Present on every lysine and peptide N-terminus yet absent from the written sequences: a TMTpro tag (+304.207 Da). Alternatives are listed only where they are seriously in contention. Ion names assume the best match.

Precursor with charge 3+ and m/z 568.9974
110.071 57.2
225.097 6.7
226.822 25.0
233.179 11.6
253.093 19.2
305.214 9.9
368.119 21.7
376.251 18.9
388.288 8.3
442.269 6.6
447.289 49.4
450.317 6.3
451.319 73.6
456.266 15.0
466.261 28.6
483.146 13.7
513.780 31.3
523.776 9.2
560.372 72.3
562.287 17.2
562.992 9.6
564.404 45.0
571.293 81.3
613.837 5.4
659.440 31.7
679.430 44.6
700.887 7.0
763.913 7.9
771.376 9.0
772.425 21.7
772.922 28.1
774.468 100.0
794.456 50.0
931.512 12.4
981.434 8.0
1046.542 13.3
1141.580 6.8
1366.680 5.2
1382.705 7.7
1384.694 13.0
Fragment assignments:
- 774.468: b5+
- 571.293: b8++
- 451.319: y1+
- 560.372: b3+
- 110.071: H immonium
- 794.456: y4+
- 447.289: b2+
- 564.404: y2+
- 679.430: y3+
- 659.440: b4+
- 513.780: b7++
- 466.261: y5++
- 368.119: internal DHD
- 253.093: internal DH
- 376.251: b1+
- 562.287: b8-H2O++
- 456.266: b6++
- 483.146: internal DHDN(deam)
- 1046.542: y6+
- 931.512: y5+
- 305.214: whole tag
- 562.992: precursor-H2O+++
- 523.776: y6++
- 1141.580: b8+
- 225.097: internal DH-CO
Candidates, best first:
1) AALVDHDN(deam)IK, high
Modifications: deamidation on N8 | Theoretical neutral mass: 1703.9703 Da | Mass error: +0.0 ppm | Intensity explained: 83% | Backbone bonds with an ion: 9 of 9 | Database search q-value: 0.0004 | Precursor neutral mass: 1703.970 Da

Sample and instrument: Enzyme used for proteolysis: trypsin. MS/MS acquired on Orbitrap Fusion Lumos.